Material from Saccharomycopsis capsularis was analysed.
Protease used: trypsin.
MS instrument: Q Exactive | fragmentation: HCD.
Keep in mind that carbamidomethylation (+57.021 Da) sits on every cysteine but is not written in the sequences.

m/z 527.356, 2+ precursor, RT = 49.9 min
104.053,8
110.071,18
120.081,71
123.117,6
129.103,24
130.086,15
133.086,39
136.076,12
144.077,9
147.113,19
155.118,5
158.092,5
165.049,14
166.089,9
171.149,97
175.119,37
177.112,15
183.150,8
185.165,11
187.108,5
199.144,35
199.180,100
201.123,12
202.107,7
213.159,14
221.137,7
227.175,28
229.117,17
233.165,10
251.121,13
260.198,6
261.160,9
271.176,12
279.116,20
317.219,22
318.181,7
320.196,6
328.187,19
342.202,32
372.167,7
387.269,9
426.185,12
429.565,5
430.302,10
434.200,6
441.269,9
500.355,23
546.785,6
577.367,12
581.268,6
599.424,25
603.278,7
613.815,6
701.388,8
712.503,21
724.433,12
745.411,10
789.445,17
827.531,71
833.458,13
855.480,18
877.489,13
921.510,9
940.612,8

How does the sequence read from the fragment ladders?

The precursor, m/z 527.356 with charge state 2+, has neutral mass 1052.697 Da.

Beginning at water plus a proton (19.018), read the y ions from the C-terminus:
y1 175.119: +156.101 = R
y3 387.269: +212.150 = possibly L/I + V (order not shown)
y4 500.355: +113.086 = L/I
y5 599.424: +99.069 = V
y6 712.503: +113.079 = L/I
y7 827.531: +115.028 = D
y8 940.612: +113.081 = L/I
End of the y ladder to MH+: 113.09 = L/I

Start at 1.007 (a proton) and follow the b series from the N-terminus:
b2 227.175: +226.168 = maybe L/I + L/I
b3 342.202: +115.027 = D

The steps fix LLDLVL<gap 212.150>R, where a mass stands for residues that they leave open. L is written for L/I.

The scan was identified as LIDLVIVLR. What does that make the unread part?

VL weighs 212.152, for the gap of 212.150.
Whole peptide: calculated 1052.696 Da, measured 1052.697.

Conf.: 99%
Peaks accounted for: 158.092 = y1-NH3 | 175.119 = y1 | 199.180 = a2 | 227.175 = b2 | 271.176 = y2-NH3 | 328.187 = internal DLV | 342.202 = b3 | 387.269 = y3 | 441.269 = internal IDLV | 500.355 = y4 | 599.424 = y5 | 712.503 = y6 | 827.531 = y7 | 940.612 = y8